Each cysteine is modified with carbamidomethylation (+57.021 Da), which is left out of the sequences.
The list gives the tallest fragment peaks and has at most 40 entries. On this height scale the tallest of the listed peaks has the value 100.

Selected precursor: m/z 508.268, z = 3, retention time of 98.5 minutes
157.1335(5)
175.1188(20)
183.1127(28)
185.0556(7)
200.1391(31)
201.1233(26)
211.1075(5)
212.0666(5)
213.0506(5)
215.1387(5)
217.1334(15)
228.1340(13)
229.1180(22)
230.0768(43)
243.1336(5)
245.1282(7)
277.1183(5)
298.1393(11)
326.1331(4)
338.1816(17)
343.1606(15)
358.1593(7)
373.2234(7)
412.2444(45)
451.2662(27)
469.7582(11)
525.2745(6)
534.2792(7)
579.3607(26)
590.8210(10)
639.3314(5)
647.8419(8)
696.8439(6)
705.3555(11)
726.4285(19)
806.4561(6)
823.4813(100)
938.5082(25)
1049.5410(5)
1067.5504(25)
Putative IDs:
#1 LDNLEDPFKLYR [secure]
Modified residues: none
Molecular formula: C70H107N17O21
Theoretical neutral mass: 1521.7827 Da
Intensity explained: 90%
Bonds covered: 11 of 11
Protein's organism: Ruegeria pomeroyi
Order not shown by the fragments: none
Fragment matches: y1 = 175.12 | int. NL-CO = 200.14 | a2 = 201.12 | b2-H2O = 211.11 | int. LE-CO = 215.14 | int. PF-CO = 217.13 | int. NL = 228.13 | b2 = 229.12 | int. DN = 230.08 | int. LE = 243.13 | int. PF = 245.13 | b3-NH3 = 326.13 | y2 = 338.18 | b3 = 343.16 | int. LED = 358.16 | int. PFK = 373.22 | y6++ = 412.24 | y3 = 451.27 | y7++ = 469.76 | y8-H2O++ = 525.27 | y8++ = 534.28 | y4 = 579.36 | y9++ = 590.82 | y10-NH3++ = 639.33 | y10++ = 647.84 | y11-NH3++ = 696.84 | y11++ = 705.36 | y5 = 726.43 | y6-NH3 = 806.46 | y6 = 823.48 | y7 = 938.51 | y8-H2O = 1049.54 | y8 = 1067.55

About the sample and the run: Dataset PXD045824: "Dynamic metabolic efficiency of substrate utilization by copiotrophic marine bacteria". The study covers Alteromonas macleodii and Ruegeria pomeroyi DSS-3. Sample details: strain: DSS-3; material: cells; medium: glucose + acetate. Protease: trypsin. Acquisition instrument: Orbitrap Fusion.